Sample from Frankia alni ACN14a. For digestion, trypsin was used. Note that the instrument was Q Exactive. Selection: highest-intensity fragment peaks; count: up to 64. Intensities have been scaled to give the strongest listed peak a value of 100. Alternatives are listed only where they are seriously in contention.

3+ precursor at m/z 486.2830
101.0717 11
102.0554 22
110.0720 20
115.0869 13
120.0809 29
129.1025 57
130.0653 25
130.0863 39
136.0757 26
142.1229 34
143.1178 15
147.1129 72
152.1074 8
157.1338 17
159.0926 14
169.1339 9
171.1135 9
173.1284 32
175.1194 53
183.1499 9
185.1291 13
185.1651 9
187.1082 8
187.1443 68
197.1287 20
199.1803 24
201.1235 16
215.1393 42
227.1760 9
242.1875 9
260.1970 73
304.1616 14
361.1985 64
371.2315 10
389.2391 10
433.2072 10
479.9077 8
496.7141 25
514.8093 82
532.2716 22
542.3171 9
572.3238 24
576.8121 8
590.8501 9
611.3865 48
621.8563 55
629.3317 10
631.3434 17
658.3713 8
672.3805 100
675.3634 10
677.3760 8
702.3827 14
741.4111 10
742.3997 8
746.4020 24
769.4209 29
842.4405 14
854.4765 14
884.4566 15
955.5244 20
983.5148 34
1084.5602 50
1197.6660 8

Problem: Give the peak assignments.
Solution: y1 147.1129, y2 260.1970, y3 389.2391, y9++ 514.8093, y10++ 572.3238, y11++ 621.8563, y12++ 672.3805, b2 215.1393, b8 842.4405, b9 955.5244, y1-H2O 129.1025, y1-NH3 130.0863, y2-H2O 242.1875, y3-H2O 371.2315, b2-H2O 197.1287, a2 187.1443, E immonium 102.0554

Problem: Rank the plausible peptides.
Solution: ITVDARGEILELK
Conf.: high

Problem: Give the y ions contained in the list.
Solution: y1, y2, y3, y9, y10, y11 and y12.

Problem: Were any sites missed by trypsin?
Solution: 1, on the C-terminal side of R6.

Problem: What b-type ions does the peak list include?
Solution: b2, b8 and b9.